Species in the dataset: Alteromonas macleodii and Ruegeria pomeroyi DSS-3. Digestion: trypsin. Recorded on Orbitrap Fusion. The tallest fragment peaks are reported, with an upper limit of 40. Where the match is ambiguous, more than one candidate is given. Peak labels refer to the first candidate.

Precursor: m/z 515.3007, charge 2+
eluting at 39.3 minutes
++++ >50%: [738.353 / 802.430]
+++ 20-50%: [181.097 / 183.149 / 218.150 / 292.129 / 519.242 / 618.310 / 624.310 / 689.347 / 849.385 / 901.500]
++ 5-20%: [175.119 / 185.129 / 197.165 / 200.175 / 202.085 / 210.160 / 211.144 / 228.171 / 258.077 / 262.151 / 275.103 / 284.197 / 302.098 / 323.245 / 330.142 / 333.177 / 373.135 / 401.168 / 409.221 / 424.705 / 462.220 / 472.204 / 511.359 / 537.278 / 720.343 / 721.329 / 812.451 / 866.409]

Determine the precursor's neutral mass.
The calculation (m/z − 1.00728) × 2 returns 1028.587 Da.

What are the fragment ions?
218.150 y2, 333.177 y3, 462.220 y4, 519.242 y5, 618.310 y6, 689.347 y7, 802.430 y8, 901.500 y9, 228.171 b2, 511.359 b5, 812.451 b8, 210.160 b2-H2O, 211.144 b2-NH3, 323.245 b3-H2O, 200.175 a2, 185.129 internal-LA, 284.197 internal-VLA, 302.098 internal-GED, 373.135 internal-GEDA, 401.168 internal-VGED

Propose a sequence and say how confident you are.
KVLAVGEDAK (99%)

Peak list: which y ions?
y2, y3, y4, y5, y6, y7, y8 and y9.